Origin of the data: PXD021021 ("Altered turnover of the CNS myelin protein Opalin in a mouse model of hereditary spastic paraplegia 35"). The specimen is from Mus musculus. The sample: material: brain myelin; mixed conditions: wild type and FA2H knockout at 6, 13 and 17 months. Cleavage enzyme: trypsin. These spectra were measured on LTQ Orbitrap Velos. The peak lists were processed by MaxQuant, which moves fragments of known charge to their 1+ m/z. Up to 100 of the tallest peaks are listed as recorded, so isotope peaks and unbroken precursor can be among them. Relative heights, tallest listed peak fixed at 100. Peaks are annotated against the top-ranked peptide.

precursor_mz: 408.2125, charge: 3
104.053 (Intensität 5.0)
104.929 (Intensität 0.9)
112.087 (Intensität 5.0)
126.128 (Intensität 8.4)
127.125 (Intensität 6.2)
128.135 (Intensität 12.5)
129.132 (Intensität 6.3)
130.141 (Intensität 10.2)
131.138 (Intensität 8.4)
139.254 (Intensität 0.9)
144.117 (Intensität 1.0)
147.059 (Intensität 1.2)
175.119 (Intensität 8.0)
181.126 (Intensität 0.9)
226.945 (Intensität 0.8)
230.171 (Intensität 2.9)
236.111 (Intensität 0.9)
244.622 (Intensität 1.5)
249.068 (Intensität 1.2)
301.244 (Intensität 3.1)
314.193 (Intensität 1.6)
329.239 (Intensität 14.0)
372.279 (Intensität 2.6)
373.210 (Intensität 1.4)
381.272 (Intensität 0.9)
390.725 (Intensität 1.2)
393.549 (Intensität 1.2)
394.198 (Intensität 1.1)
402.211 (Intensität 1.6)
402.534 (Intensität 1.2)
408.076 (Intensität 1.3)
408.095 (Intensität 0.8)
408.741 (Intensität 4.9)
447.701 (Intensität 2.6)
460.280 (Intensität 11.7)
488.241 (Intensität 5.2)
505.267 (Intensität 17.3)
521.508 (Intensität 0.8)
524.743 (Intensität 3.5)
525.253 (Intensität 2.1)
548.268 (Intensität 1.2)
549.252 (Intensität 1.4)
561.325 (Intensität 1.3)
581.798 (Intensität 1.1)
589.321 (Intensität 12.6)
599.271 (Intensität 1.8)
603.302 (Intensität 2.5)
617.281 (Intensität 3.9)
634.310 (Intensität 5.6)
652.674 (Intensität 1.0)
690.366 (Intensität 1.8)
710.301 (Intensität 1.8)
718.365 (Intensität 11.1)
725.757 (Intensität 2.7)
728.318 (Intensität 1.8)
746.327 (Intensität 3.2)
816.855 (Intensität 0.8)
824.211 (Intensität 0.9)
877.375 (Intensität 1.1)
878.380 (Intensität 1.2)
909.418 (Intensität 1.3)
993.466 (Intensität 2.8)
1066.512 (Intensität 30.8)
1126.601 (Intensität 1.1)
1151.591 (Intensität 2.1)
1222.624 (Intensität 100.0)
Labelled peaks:
y1 +R 175.119
y3 +C(+71.04)R 505.267
y4 +E 634.310
y6 2+ +ME 447.701
b1 +(+229.16)-V 329.239
b2 +M 460.280
b3 +E 589.321
b4 +E 718.365
y2-NH3 314.193
y3-NH3 488.241
y3-NH3 2+ 244.622
y4-NH3 617.281
y5-NH3 746.327
y6-NH3 877.375
a1 301.244
a3 561.325
a4 690.366
prec-H2O 3+ 402.211
prec-NH3 3+ 402.534
prec 1222.624
imm. M 104.053
imm. R-NH3 112.087
whole tag 230.171
tag reporter 126.128
tag reporter 127.125
tag reporter 128.135
tag reporter 129.132
tag reporter 130.141
tag reporter 131.138
y6-NH3 13C 878.380
Proposed peptide: (+229.16)-VMEEC(+71.04)RR (confidence 95%)
PTMs: a TMT 6/10/11-plex tag on the N-terminus and propionamide on C5
Elemental formula: C46[13C]4H88N15[15N]O15S2
Monoisotopic mass: 1221.6161 Da
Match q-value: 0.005
Protein match: Vesicle-associated membrane protein-associated protein B (Vapb, Q9QY76)
Location: 169-175
Protein's organism: Mus musculus